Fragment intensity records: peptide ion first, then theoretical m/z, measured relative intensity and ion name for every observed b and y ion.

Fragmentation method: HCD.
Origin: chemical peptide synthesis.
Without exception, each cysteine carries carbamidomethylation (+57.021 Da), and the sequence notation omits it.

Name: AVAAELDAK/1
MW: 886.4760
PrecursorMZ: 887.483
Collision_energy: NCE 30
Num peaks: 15
147.113 18 y1
171.113 26 b2
218.150 65 y2
242.150 77 b3
313.187 59 b4
333.177 75 y3
442.230 80 b5
446.261 100 y4
555.314 25 b6
575.304 49 y5
646.341 45 y6
670.341 59 b7
717.378 55 y7
741.378 18 b8
816.446 7 y8

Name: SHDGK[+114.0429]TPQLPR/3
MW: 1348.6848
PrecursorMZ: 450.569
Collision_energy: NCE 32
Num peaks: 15
175.119 7 y1
225.098 33 b2
272.172 23 y2
305.687 35 y5^2
320.146 5 b5^2
340.125 10 b3
356.211 2 y6^2
370.670 4 b6^2
385.256 27 y3
397.147 4 b4
513.314 26 y4
610.367 100 y5
639.284 7 b5
711.415 11 y6
740.332 7 b6

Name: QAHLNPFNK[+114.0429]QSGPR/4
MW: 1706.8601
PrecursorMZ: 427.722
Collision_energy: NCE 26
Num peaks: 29
175.119 4 y1
208.616 2 y4^2
272.172 11 y2
272.646 2 y5^2
282.648 11 b5^2
329.193 29 y3
331.174 6 b6^2
337.162 7 b3
382.200 16 y9^3
388.868 3 b9^3
393.714 14 y6^2
404.709 6 b7^2
416.225 100 y4
420.214 4 y10^3
450.246 5 b4
450.736 21 y7^2
461.730 3 b8^2
524.270 9 y8^2
544.284 43 y5
564.289 43 b5
572.797 46 y9^2
582.799 4 b9^2
629.818 4 y10^2
661.342 1 b6
786.422 7 y6
808.410 1 b7
900.465 9 y7
922.453 4 b8
1047.533 1 y8

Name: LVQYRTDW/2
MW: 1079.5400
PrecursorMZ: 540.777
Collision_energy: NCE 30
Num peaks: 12
205.097 9 y1
213.160 27 b2
320.124 3 y2
341.218 6 b3
434.701 6 y6^2
484.235 4 y7^2
577.273 7 y4
660.383 2 b5
740.336 37 y5
868.395 100 y6
876.457 7 b7
967.463 13 y7

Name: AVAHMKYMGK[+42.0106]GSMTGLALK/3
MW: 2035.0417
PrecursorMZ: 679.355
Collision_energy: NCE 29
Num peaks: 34
147.113 49 y1
171.113 36 b2
242.150 12 b3
260.197 25 y2
331.234 18 y3
379.209 15 b4
466.728 11 b8^2
495.238 5 b9^2
501.340 13 y5
510.249 14 b5
524.297 11 y10^2
580.291 19 b10^2
602.387 25 y6
608.802 6 b11^2
638.344 14 b6
652.318 15 b12^2
733.428 21 y7
763.907 24 y14^2
768.362 6 b14^2
796.873 20 b15^2
801.408 12 b7
820.460 26 y8
829.427 73 y15^2
853.415 16 b16^2
877.481 100 y9
888.933 18 b17^2
897.957 42 y16^2
932.448 6 b8
933.475 53 y17^2
989.470 18 b9
1047.587 5 y10
1104.608 23 y11
1235.649 6 y12
1398.712 4 y13

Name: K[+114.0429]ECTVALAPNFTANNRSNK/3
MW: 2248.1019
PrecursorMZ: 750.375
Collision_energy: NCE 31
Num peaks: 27
147.113 6 y1
261.156 9 y2
372.188 11 b2
402.189 6 b6^2
452.733 7 y8^2
526.268 8 y9^2
532.218 9 b3
583.289 6 y10^2
618.332 6 y5
631.815 100 y11^2
633.266 4 b4
667.334 25 y12^2
673.332 4 b11^2
723.876 11 y13^2
759.395 24 y14^2
803.372 49 b6
808.929 16 y15^2
859.453 13 y16^2
904.460 32 y8
916.456 22 b7
939.468 30 y17^2
987.493 39 b8
1003.989 13 y18^2
1051.528 15 y9
1165.571 8 y10
1262.624 48 y11
1333.661 8 y12

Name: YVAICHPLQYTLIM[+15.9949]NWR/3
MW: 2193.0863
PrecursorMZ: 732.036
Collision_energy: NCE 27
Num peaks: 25
263.139 22 b2
334.176 8 b3
361.198 2 y2
368.184 3 y5^2
475.241 4 y3
541.776 2 b9^2
622.277 12 y4
673.832 3 b11^2
725.879 3 y11^2
735.361 17 y5
744.350 2 b6
794.409 7 y12^2
848.445 10 y6
874.424 14 y13^2
930.966 13 y14^2
949.492 9 y7
954.487 2 b8
966.485 100 y15^2
1016.019 9 y16^2
1082.545 4 b9
1112.556 6 y8
1240.614 2 y9
1245.609 3 b10
1450.751 10 y11
1459.740 2 b12

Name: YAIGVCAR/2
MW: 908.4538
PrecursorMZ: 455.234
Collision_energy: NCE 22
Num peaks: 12
235.108 65 b2
246.156 2 y2
338.184 47 y6^2
348.192 9 b3
373.703 3 y7^2
405.213 4 b4
406.187 15 y3
504.282 1 b5
505.255 11 y4
562.277 100 y5
675.361 83 y6
746.398 19 y7

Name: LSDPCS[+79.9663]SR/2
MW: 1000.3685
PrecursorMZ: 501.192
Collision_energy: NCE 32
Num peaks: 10
175.119 40 y1
201.123 32 b2
262.151 20 y2
316.150 11 b3
343.620 62 y5^2
401.133 18 y6^2
429.149 7 y3
686.233 100 y5
801.260 18 y6
888.292 34 y7

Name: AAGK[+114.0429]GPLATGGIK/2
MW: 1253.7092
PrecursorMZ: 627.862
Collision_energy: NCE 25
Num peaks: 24
143.081 3 b2
147.113 5 y1
200.103 1 b3
260.197 1 y2
317.218 2 y3
374.240 7 y4
442.241 40 b4
475.287 10 y5
499.262 14 b5
528.314 22 y10^2
546.325 9 y6
556.825 82 y11^2
592.343 15 y12^2
596.315 1 b6
659.409 1 y7
709.399 5 b7
756.461 30 y8
780.436 7 b8
813.483 100 y9
881.484 4 b9
995.527 2 b11
1055.621 2 y10
1108.611 4 b12
1112.642 7 y11

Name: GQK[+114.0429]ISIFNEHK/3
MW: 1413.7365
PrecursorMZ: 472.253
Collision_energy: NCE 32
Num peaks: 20
147.113 11 y1
186.087 18 b2
214.616 4 b3^2
264.132 3 y4^2
284.172 37 y2
314.674 3 b5^2
337.666 16 y5^2
413.214 12 y3
428.225 33 b3
437.725 4 y7^2
494.267 5 y8^2
527.257 49 y4
541.309 11 b4
615.336 6 y9^2
628.341 21 b5
674.326 100 y5
741.425 6 b6
787.410 20 y6
874.442 51 y7
987.526 9 y8

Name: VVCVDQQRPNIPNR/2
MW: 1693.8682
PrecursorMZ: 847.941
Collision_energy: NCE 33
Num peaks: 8
175.119 20 y1
359.175 13 b3
386.215 27 y3
561.810 100 y9^2
710.394 33 y6
985.488 13 b8
1309.668 13 b11
1520.764 7 b13